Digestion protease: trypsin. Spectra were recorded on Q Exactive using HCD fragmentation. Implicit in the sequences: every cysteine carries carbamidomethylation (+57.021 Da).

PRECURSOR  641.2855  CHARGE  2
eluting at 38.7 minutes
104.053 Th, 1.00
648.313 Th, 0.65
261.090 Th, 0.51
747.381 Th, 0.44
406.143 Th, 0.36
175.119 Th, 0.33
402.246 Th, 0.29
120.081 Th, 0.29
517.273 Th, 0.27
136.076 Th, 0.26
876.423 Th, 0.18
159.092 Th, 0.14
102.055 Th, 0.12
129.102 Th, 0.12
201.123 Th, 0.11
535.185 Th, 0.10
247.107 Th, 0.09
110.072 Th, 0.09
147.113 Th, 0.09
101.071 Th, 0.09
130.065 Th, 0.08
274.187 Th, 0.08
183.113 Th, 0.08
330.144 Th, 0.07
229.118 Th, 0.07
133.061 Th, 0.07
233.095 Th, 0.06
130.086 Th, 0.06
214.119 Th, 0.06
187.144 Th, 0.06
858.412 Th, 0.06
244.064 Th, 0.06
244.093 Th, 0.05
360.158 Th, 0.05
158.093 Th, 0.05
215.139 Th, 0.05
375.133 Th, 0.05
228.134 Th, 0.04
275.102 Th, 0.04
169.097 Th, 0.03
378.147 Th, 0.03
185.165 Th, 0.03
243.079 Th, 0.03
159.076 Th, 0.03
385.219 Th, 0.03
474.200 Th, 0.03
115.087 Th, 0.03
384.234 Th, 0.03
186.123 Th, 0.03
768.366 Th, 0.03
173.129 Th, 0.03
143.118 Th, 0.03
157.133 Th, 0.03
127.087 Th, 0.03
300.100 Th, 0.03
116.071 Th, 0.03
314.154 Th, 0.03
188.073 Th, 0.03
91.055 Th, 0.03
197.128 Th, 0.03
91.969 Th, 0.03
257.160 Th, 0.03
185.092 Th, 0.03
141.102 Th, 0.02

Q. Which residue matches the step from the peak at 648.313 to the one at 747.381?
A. Difference 99.068, in line with valine (V) (residue mass 99.068).

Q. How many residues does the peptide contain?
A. Number of residues: 10.

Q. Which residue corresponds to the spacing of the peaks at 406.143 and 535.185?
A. The observed gap, 129.042, agrees with the residue mass of glutamate (E), 129.043.

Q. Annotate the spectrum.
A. 175.12 y1 +R; 274.19 y2 +V; 402.25 y3 +Q; 517.27 y4 +D; 648.31 y5 +M; 747.38 y6 +V; 876.42 y7 +E; 275.10 b2 +(pyro)-QY; 406.14 b3 +M; 535.19 b4 +E; 158.09 y1-NH3; 257.16 y2-NH3; 384.23 y3-H2O; 385.22 y3-NH3; 858.41 y7-H2O; 247.11 a2; 378.15 a3; 201.12 int(EV-CO); 228.13 int(QV); 229.12 int(EV); 233.10 int(ME-CO); 243.08 int(ME-H2O); 244.09 int(DQ); 261.09 int(ME); 360.16 int(MEV); 375.13 int(MDQ); 474.20 int(VMDQ); 101.07 imm(Q); 102.06 imm(E); 104.05 imm(M); 136.08 imm(Y)

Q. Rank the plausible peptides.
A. (pyro)-QYMEVMDQVR
Confidence in the match: 0.99